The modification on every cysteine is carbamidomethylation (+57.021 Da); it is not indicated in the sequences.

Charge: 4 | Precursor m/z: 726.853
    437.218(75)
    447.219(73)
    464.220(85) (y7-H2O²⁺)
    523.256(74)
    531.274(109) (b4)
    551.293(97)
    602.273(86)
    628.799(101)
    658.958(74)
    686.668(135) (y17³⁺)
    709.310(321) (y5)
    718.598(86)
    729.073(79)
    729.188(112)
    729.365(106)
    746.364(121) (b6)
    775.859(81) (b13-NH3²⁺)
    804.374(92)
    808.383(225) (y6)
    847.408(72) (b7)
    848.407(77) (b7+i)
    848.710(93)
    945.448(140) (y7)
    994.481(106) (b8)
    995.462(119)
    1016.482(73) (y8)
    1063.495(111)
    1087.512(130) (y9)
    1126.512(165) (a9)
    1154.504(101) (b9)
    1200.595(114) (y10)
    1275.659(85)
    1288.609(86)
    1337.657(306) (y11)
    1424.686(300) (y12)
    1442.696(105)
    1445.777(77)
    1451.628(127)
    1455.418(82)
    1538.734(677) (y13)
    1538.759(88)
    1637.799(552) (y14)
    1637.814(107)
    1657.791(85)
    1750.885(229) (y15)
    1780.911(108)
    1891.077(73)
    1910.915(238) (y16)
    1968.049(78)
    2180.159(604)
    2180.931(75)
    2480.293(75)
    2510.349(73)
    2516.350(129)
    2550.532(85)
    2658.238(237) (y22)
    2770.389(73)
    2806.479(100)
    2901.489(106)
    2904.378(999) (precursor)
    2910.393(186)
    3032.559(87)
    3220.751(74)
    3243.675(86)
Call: FVFHNTTFCIVNSHLAAHVEEFER
Probability correct: 99%
Chemical formula: C132H190N36O37S
Calculated mass: 2903.3813 Da
Intensity explained: 57%
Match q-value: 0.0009
Source protein: Inositol polyphosphate 5-phosphatase OCRL (Ocrl, Q6NVF0)
Taxon: Mus musculus
Observed mass: 2903.383 Da
Residues whose order the peaks leave open: F1-V2, F3-H4, N5-T6, E20-R24

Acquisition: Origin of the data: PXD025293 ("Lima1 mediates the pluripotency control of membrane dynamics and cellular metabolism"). Sample source (organism): Mus musculus. Sample details: treatment: proximity-dependent biotinylation of Lima1 interactors; extract: anti-biotin antibody enrichment of biotinylated peptides. The digesting enzyme was trypsin. Note that the instrument was timsTOF Pro. Fragment m/z values are singly charged equivalents where a charge could be assigned, and as recorded otherwise.